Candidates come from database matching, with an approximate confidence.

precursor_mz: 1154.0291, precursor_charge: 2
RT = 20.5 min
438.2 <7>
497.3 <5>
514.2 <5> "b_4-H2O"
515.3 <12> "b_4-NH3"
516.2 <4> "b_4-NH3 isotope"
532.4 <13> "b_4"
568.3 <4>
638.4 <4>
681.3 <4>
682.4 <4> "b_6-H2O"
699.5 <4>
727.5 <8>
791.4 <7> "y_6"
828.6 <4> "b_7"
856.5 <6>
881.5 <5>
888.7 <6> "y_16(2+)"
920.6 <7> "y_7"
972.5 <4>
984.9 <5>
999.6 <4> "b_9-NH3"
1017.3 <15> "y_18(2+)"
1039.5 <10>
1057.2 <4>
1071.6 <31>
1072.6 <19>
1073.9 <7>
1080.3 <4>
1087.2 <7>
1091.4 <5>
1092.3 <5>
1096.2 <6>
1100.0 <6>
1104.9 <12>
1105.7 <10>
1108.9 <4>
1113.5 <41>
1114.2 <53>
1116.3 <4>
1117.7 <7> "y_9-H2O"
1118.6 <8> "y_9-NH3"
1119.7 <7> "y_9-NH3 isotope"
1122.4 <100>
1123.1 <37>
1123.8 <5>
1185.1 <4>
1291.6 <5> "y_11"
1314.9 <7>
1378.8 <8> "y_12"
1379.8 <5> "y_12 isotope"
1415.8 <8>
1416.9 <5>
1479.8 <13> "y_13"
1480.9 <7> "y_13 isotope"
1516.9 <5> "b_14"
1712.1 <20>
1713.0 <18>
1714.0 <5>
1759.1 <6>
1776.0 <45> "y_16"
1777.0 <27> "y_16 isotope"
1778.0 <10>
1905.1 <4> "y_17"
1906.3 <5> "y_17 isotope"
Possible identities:
* C(+57.02)NKEPAQTSGVSQENM(+15.99)NLQR (99%)
Modified residues: carbamidomethylation on C1 and oxidation on M16; Chemical formula: C90H151N31O36S2; Theoretical neutral mass: 2306.0379 Da; Error: +2.5 ppm; Matched intensity: 31%; Bond coverage: 8 of 19; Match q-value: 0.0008; Neutral mass: 2306.044 Da; Residues the ladder does not order: C1-N2, P5-Q7, G10-Q13, N15-R20

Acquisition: The sample was sourced from Arabidopsis thaliana. Conditions of this sample: strain: Col-0; material: whole seedlings; genotype: overexpression of GFP-ΔMRF7 (lacking DUF593); treatment: GFP-Trap pull-down; time: 2 weeks; medium: half-strength MS agar; extract: GFP-Trap co-immunoprecipitate, in-gel trypsin digest. The peptides result from digestion with trypsin. Run on LTQ Orbitrap Velos, fragmented with CID. Expect fragment mass errors of up to 0.5 m/z.